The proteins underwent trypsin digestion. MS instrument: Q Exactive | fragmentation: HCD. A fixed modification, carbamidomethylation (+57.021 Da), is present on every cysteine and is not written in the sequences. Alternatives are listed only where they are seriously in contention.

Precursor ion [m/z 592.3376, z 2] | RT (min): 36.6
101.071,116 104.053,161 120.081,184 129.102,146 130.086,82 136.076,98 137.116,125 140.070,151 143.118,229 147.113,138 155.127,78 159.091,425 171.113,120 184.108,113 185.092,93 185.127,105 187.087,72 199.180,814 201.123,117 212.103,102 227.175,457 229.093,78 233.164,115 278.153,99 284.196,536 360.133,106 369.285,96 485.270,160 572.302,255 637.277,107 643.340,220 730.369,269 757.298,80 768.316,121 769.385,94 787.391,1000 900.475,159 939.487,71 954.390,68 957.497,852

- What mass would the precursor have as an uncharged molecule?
  The neutral mass is 1182.661 Da, from (m/z − 1.00728) × 2.

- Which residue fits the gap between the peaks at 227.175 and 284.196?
  They sit 57.021 apart, and that matches glycine (G) (residue mass 57.021).

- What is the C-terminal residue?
  Arginine, written R.

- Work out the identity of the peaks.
  185.127 = y1 +R(+10.01), 485.270 = y5, 572.302 = y6 +S, 643.340 = y7 +A, 730.369 = y8 +S, 787.391 = y9 +G, 900.475 = y10 +L, 957.497 = y11 +G, 227.175 = b2 +LL, 284.196 = b3 +G, 769.385 = y9-H2O, 939.487 = y11-H2O, 199.180 = a2, 143.118 = int LG-CO, 171.113 = int LG

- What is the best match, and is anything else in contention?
  * LLGLGSASGSVGR(+10.01) (0.99)